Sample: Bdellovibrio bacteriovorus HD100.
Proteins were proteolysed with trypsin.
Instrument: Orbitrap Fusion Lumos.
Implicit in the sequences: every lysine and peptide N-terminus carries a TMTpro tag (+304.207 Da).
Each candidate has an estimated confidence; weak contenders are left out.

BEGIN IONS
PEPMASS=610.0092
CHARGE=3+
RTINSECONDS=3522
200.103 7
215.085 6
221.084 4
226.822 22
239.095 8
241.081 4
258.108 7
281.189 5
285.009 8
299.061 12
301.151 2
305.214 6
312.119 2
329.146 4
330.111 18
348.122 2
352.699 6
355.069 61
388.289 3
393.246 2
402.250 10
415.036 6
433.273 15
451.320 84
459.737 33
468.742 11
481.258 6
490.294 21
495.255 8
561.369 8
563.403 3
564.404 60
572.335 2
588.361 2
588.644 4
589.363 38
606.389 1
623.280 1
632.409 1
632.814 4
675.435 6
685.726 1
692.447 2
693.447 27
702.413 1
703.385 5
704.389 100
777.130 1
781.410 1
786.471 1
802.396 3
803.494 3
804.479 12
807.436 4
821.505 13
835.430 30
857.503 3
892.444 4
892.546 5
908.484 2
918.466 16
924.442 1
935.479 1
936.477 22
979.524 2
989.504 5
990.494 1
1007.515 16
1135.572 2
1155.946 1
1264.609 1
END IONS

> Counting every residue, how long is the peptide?
It contains 11 residues.

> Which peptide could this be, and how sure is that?
QGVDMTAQELK [99%]

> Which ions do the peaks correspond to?
AQ internal 200.103, QE internal 258.108, TAQ internal 301.151, tag ion 305.214, AQE internal 329.146, DMT-18 internal 330.111, DMT internal 348.122, y_4-18^2 402.250, b_1 433.273, y_1 451.320, b_2 490.294, a_3 561.369, y_2 564.404, b_3-17 572.335, b_3 589.363, y_3-18 675.435, y_3 693.447, b_4 704.389, y_4-18 803.494, y_4-17 804.479, a_5 807.436, y_4 821.505, b_5 835.430, y_5 892.546, a_6 908.484, b_6-18 918.466, b_6 936.477, a_7 979.524, b_7-18 989.504, b_7-17 990.494, b_7 1007.515, b_8 1135.572, b_9 1264.609